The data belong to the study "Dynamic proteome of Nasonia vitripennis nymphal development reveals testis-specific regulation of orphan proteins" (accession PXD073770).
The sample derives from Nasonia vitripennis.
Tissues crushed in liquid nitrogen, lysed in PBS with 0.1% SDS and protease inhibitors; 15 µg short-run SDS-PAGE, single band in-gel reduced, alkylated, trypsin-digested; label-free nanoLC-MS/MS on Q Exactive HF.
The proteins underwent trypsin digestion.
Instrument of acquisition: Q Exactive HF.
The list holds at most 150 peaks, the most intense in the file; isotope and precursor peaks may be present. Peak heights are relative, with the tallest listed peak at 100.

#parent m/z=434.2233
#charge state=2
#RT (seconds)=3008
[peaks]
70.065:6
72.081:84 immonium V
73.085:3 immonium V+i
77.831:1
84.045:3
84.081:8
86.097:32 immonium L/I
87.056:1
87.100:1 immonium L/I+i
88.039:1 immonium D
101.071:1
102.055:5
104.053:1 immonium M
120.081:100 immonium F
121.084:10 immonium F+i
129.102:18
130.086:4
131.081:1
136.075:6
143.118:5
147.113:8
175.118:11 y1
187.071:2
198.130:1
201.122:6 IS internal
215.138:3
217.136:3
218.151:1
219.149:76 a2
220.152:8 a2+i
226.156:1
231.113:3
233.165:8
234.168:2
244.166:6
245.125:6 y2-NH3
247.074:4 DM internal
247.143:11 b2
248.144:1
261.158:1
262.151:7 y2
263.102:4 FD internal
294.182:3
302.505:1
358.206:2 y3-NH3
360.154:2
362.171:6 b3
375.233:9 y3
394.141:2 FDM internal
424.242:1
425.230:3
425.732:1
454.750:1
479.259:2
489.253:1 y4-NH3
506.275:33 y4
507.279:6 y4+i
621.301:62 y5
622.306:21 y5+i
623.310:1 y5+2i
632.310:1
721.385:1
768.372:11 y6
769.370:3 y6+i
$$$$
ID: VFDMISR
Certainty: confident, 99%
Elemental formula: C38H62N10O11S
Calculated monoisotopic mass: 866.4320 Da
Error: +0.0 ppm
Share of listed intensity explained: 82%
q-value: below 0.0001
Precursor neutral mass: 866.432 Da
Residues whose order the peaks leave open: none